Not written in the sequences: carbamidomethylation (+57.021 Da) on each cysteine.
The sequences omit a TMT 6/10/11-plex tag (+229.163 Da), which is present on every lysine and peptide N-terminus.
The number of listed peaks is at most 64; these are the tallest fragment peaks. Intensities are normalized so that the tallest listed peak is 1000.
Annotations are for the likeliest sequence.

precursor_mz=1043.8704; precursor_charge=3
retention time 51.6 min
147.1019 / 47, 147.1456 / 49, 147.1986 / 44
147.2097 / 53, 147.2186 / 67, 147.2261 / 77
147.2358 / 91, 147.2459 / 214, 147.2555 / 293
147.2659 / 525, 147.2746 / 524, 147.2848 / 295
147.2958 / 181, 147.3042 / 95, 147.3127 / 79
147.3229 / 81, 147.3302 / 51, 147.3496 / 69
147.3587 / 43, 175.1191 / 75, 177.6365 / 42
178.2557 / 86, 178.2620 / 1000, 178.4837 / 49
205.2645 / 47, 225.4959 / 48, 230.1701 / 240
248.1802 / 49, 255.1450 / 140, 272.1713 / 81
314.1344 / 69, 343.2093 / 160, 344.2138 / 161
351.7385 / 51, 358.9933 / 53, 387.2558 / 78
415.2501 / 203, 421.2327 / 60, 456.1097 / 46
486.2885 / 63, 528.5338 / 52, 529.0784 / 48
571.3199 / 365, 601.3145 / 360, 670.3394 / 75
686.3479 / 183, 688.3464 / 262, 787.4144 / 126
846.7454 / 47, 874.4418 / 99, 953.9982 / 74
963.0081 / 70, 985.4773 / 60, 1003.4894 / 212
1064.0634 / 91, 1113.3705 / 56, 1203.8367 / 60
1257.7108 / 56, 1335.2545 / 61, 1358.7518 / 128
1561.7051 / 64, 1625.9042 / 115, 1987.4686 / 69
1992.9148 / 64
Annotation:
175.1191,y1
272.1713,y2
343.2093,y3
571.3199,y5
686.3479,y6
1257.7108,y9
1358.7518,y10
1625.9042,y13
1064.0634,y18(2+)
344.2138,b1
415.2501,b2
486.2885,b3
601.3145,b4
688.3464,b5
787.4144,b6
874.4418,b7
1003.4894,b8
1561.7051,b14
255.1450,y2-NH3
963.0081,y16-H2O(2+)
670.3394,b5-H2O
985.4773,b8-H2O
387.2558,a2
314.1344,internal SEP
230.1701,tag ion
Interpretation: NAADSVSEPSESTGPITVKDDVEAPR (99%)
PTMs: only the fixed ones | Chemical formula: C126[13C]8H219N33[15N]2O50 | Calculated mass: 3128.5879 Da | Precursor error: +0.5 ppm | Cleavages seen: 17 of 25 | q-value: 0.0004 | Measured neutral mass: 3128.589 Da

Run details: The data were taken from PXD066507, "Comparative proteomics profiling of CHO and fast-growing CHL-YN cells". Source species: Cricetulus griseus. Experimental condition: tmt channels: CHO-K1-IgG cells, CHL-YN-IgG cells, lung tissue (triplicates); fraction: 23. Digested with trypsin. Data were collected with HCD fragmentation on Orbitrap Fusion Lumos.